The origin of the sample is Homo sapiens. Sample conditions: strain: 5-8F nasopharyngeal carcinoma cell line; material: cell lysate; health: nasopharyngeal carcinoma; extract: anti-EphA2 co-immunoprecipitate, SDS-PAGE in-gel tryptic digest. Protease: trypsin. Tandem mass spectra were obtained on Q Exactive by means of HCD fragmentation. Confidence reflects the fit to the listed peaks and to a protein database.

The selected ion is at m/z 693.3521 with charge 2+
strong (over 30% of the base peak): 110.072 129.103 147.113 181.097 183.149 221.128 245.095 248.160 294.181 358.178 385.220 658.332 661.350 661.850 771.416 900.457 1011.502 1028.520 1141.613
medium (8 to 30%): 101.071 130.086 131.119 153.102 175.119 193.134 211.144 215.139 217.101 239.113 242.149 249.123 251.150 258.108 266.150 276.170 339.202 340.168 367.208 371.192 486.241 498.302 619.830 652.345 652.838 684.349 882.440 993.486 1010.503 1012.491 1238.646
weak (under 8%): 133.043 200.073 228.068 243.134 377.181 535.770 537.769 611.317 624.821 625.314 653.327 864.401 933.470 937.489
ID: M[Oxidation]PLQELC[Carbamidomethyl]LHTK
Match confidence: 0.99
Chemical formula: C59H100N16O18S2 | Calculated mass: 1384.6843 Da | Precursor mass error: +3.9 ppm | Cleavages seen: 10 of 10 | Protein's organism: Homo sapiens | Neutral mass: 1384.690 Da
Fragment matches: y1 (147.113), y2 (248.160), y3 (385.220), y4 (498.302), y5 (658.332), y6 (771.416), y7 (900.457), y8 (1028.520), y9 (1141.613), y10 (1238.646), y10^2 (619.830), b2 (245.095), b3 (358.178), b4 (486.241), y1-18 (129.103), y1-17 (130.086), y3-18 (367.208), y7-18 (882.440), y8-18 (1010.503), y8-17 (1011.502), y10-17^2 (611.317), b2-64 (181.097), b3-64 (294.181), b3-18 (340.168), a2 (217.101), precursor-64^2 (661.350), precursor-18^2 (684.349), internal PL-28 (183.149), internal PL (211.144), internal EL-28 (215.139), internal HT (239.113), internal LQ (242.149), internal EL (243.134), internal LH (251.150), internal QE (258.108), internal PLQ (339.202), internal LQE (371.192), immonium Q (101.071), immonium H (110.072), immonium C(cam) (133.043), precursor-64^2+i (661.850)